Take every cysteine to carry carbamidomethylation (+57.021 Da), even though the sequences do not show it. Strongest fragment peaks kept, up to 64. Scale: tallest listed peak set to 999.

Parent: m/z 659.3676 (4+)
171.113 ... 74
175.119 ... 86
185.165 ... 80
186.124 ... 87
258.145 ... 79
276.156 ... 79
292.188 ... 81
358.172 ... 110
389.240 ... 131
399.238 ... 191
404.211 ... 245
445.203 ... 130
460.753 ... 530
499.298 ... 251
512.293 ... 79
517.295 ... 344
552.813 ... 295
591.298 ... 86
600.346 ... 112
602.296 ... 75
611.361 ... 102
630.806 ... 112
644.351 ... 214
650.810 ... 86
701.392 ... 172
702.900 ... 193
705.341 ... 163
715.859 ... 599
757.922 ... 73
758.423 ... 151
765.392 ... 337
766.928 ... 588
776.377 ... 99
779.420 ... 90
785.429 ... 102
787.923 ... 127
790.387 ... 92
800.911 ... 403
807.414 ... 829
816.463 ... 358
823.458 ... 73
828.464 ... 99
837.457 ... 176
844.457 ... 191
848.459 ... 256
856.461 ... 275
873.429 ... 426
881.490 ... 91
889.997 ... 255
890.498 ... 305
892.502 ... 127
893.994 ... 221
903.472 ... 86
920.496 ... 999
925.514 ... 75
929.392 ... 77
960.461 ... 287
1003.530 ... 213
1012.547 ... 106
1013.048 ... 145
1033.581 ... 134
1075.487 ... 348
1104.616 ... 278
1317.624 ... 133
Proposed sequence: GGRQLVSSAFVQTSRVIFTTPNLR (0.99)
Chemical formula: C116H192N36O34; Explained intensity: 34%; Precursor neutral mass: 2633.441 Da; Order not shown by the fragments: G1-L5, T13-R15, P21-L23
Explained peaks: y1+ at 175.119, y4+ at 499.298, y5+ at 600.346, y6+ at 701.392, y7+ at 848.459, y12++ at 702.900, y13++ at 766.928, y14++ at 816.463, y15++ at 889.997, y16++ at 925.514, y18++ at 1012.547, b5+ at 512.293, b6+ at 611.361, b8+ at 785.429, b9+ at 856.461, b10+ at 1003.530, b15++ at 787.923, b16++ at 837.457, b17++ at 893.994, y13-H2O++ at 757.922, y13-NH3++ at 758.423, y15-NH3++ at 881.490, a9+ at 828.464, y15++ isotope at 890.498, y18++ isotope at 1013.048

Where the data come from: The analysed material came from Drosophila melanogaster. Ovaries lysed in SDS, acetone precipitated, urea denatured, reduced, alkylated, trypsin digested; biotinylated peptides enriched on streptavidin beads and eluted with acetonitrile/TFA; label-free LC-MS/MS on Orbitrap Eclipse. The sample: material: ovary; genotype: transgenic Zucchini-TurboID; treatment: bait: Zucchini-TurboID; extract: streptavidin-enriched biotinylated peptides. Digestion: trypsin. MS/MS on Orbitrap Eclipse, fragmentation by HCD.